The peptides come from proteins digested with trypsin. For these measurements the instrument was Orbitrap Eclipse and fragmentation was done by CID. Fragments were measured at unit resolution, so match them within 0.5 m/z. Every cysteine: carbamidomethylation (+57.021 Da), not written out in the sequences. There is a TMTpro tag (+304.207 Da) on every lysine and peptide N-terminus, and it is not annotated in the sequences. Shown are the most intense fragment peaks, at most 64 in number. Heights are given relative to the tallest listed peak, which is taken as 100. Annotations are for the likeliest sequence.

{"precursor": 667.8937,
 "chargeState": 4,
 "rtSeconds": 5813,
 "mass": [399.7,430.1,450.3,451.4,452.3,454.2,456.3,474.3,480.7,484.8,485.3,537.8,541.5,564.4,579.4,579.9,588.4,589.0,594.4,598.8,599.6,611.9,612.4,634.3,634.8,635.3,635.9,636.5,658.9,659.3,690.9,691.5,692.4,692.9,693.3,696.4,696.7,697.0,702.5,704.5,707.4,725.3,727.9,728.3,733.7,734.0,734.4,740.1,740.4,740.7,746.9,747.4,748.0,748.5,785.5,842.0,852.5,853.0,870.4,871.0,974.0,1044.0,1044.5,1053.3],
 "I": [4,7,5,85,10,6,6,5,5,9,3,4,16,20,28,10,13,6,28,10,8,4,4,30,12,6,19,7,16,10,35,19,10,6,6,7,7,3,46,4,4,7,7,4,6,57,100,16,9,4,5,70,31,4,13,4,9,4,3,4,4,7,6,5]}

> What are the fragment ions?
- 451.4: y_1 +K
- 564.4: y_2 +L
- 588.4: y_9++
- 612.4: b_3 +GHL
- 484.8: b_7++
- 541.5: b_8++ +L
- 598.8: b_9++ +D
- 634.3: b_10++ +A
- 690.9: b_11++ +I
- 747.4: b_12++ +I
- 852.5: b_14++ +PI
- 974.0: b_17++ +GGE
- 1053.3: b_19++ +GT
- 704.5: y_4-H2O
- 635.9: y_10-H2O++
- 785.5: y_13-H2O++
- 594.4: b_3-H2O
- 452.3: y_1 isotope

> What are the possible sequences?
GHLADLGLDAIIPIGGEGTLK (high)

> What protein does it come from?
ATP-dependent 6-phosphofructokinase (pfkA, A0A291Q1J8), residues 87 to 107.

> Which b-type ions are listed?
b3, b7, b8, b9, b10, b11, b12, b14, b17 and b19.

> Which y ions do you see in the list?
y1, y2 and y9.

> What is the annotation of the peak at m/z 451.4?
The peak at m/z 451.4 is assigned to y_1, which represents the last residue (K), charge 1+.